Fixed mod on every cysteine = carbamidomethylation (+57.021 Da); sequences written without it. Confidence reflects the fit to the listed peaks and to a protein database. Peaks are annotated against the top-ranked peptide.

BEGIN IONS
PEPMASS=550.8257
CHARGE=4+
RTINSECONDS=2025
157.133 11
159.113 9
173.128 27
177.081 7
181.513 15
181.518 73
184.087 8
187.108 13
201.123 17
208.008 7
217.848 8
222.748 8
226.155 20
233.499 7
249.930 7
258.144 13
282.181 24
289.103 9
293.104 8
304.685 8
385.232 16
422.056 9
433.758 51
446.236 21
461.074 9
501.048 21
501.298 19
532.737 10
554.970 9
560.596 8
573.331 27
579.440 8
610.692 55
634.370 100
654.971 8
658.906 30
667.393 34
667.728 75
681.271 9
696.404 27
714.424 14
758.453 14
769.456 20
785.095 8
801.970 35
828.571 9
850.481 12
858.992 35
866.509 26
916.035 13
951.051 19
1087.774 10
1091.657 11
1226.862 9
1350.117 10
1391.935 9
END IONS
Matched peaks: 446.236 -> y4; 769.456 -> y7 +PIL; 385.232 -> y7²⁺; 866.509 -> y8 +P; 433.758 -> y8²⁺; 1091.657 -> y10 +PK; 658.906 -> y12²⁺ +PK; 758.453 -> y14²⁺ +AQ; 801.970 -> y15²⁺ +S; 858.992 -> y16²⁺ +N; 610.692 -> y17³⁺ +L; 951.051 -> y18²⁺ +A; 634.370 -> y18³⁺; 667.393 -> y19³⁺ +V; 696.404 -> y20³⁺ +S; 201.123 -> b2 +LS; 714.424 -> y13-NH3²⁺; 850.481 -> y16-NH3²⁺; 282.181 -> b3-H2O; 173.128 -> a2; 159.113 -> internal SV-CO; 187.108 -> internal SV; 226.155 -> internal PK; 258.144 -> internal SVA; 667.728 -> y19³⁺ isotope
Likeliest peptide: LSVALNSAQPKPKPPILPSSR
How sure: secure
Competing matches: none in contention
Modifications: none
Molecular formula: C99H170N28O28
Precursor mass error: -0.1 ppm
Matched intensity: 65%
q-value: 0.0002
Protein's organism: Chlamydomonas reinhardtii

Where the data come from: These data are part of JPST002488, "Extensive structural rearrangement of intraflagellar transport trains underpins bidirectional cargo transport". Origin (species): Chlamydomonas reinhardtii. The sample: strain: CC-4422 (dhc1b-3, mt+); genotype: dhc1b-3 temperature-sensitive dynein-2 heavy chain mutant; material: cilia; treatment: 34 °C for 10 hours, in situ DSSO cross-linking; medium: Tris-acetate-phosphate (TAP); extract: DSSO cross-linked peptides, size exclusion chromatography fraction; fraction: SEC C4. The digesting enzyme was trypsin. The instrument used was Orbitrap Eclipse.